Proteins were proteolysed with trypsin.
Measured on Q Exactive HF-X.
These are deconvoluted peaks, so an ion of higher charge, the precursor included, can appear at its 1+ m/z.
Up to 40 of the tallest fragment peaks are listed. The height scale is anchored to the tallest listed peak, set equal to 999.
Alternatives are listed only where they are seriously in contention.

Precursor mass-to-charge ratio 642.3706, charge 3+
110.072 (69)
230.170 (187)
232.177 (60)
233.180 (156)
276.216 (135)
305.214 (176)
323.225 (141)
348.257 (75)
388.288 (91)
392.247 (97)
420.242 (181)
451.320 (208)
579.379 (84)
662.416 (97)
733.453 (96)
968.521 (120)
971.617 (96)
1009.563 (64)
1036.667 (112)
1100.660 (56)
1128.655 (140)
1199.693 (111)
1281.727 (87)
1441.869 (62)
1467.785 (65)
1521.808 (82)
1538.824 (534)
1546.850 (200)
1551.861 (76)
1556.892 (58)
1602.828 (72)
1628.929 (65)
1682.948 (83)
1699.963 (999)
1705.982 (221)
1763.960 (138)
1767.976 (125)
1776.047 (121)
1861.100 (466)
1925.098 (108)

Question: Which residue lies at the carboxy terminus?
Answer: Lysine, written K.

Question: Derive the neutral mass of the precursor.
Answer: Evaluating 3 × (m/z − 1.00728) gives 1924.090 Da.

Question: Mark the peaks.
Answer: y1 +K[+304.2071] at 451.320, y2 +Q at 579.379, b1 +[+304.2071]-D at 420.242, b4 +K[+304.2071]FE at 1128.655, b5 +A at 1199.693, y3-CH4SO at 662.416, y4-CH4SO at 733.453, y6-CH4SO at 1009.563, y7-CH4SO at 1441.869, a1 at 392.247, a3 at 971.617, a4 at 1100.660, p at 1925.098, cleaved tag at 305.214

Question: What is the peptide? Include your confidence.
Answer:
  [+304.2071]-DK[+304.2071]FEAM[+15.9949]QK[+304.2071]	99%

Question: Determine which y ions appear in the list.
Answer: y1 and y2.

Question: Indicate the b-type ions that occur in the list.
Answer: b1, b4 and b5.